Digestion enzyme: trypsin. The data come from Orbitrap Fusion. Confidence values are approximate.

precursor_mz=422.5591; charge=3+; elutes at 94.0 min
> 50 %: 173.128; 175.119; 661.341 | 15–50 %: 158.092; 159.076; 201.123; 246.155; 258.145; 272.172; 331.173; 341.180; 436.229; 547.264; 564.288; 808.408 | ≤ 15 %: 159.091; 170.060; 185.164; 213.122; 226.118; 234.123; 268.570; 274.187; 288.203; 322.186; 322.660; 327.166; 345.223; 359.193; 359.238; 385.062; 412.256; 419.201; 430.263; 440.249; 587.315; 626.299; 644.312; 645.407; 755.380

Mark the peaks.
175.119 [y1] | 322.186 [y2] | 436.229 [y3] | 564.288 [y4] | 661.341 [y5] | 331.173 [y5^2] | 808.408 [y6] | 201.123 [b2] | 359.193 [b4] | 158.092 [y1-17] | 419.201 [y3-17] | 547.264 [y4-17] | 644.312 [y5-17] | 322.660 [y5-17^2] | 341.180 [b4-18] | 440.249 [b5-18] | 587.315 [b6-18] | 173.128 [a2] | 159.076 [int(TG)] | 226.118 [int(PQ)] | 258.145 [int(TGV)]

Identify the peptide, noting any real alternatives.
SLTGVFPQNFR
Estimated probability: 0.99

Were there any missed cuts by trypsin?
No site was missed.

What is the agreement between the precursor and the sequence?
The deviation from the calculated m/z of 422.5594 is -0.7 ppm.

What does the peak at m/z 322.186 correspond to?
Identity of m/z 322.186: y2 - the last 2 residues (FR), charge 1+.